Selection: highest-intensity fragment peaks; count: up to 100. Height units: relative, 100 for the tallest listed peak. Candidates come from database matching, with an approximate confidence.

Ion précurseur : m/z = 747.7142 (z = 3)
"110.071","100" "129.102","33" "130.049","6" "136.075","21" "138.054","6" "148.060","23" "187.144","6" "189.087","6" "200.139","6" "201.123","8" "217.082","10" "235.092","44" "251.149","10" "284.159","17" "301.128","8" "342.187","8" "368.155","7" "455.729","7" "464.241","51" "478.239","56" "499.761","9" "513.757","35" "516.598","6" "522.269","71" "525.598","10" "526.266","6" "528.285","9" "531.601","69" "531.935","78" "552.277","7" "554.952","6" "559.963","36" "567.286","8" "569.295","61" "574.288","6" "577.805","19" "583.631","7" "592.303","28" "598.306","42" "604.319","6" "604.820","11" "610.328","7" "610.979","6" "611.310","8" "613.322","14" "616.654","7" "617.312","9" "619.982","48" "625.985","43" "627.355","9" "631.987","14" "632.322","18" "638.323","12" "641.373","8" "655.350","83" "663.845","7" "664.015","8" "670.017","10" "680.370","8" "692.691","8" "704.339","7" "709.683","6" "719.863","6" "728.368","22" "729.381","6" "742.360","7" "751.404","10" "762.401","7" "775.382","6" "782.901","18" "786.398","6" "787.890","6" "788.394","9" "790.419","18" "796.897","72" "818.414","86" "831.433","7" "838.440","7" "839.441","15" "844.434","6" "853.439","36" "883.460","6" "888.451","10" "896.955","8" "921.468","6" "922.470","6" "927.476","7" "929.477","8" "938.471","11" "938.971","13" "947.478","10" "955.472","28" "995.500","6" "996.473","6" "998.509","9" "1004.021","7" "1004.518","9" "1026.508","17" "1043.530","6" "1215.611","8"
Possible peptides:
#1 GGARLAEYHAKATEHLSTLSE - 0.99
Precursor mass error: +1.0 ppm
Share of listed intensity explained: 52%
Bonds covered: 15 of 20
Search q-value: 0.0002
From protein: Apolipoprotein A-I (APOA1, P02647)
Residues: 209-229
Species: Homo sapiens
Fragment assignments:
m/z 110.071: imm. H
m/z 818.414: b8
m/z 655.350: b7
m/z 796.897: b15²⁺
m/z 569.295: b11-NH3²⁺
m/z 478.239: b9²⁺
m/z 235.092: y2
m/z 853.439: b16²⁺
m/z 513.757: b10²⁺
m/z 955.472: b9
m/z 148.060: y1
m/z 728.368: b14²⁺
m/z 136.075: imm. Y
m/z 577.805: b11²⁺
m/z 790.419: a8
m/z 1026.508: b10
m/z 613.322: b12²⁺
m/z 938.971: b18-NH3²⁺
m/z 638.323: b7-NH3
m/z 938.471: b18-H2O²⁺
m/z 217.082: y2-H2O
m/z 251.149: internal HL
m/z 947.478: b18²⁺
m/z 1004.518: b19²⁺ isotope
m/z 627.355: a7
m/z 788.394: b15-H2O²⁺ isotope
m/z 998.509: a10
m/z 896.955: b17²⁺
m/z 1215.611: y11
m/z 342.187: b4
m/z 301.128: internal YH
m/z 201.123: internal LS
m/z 927.476: a9
m/z 368.155: internal TEH
m/z 663.845: b13²⁺
m/z 1004.021: b19²⁺
m/z 604.319: b12-H2O²⁺
m/z 189.087: internal ST
m/z 844.434: b16-H2O²⁺
m/z 200.139: internal AK
m/z 130.049: y1-H2O
m/z 995.500: b19-NH3²⁺
m/z 786.398: y7
m/z 787.890: b15-H2O²⁺

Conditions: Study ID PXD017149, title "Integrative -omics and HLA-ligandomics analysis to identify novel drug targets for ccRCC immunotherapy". The biological material was derived from Homo sapiens. Recorded for this sample: material: tumor tissue; clinical group: clear cell renal cell carcinoma; extract: HLA class II peptides (Tü39 and L243 immunoprecipitation). These peptides were analyzed without prior protease digestion. These are HCD spectra acquired on LTQ Orbitrap.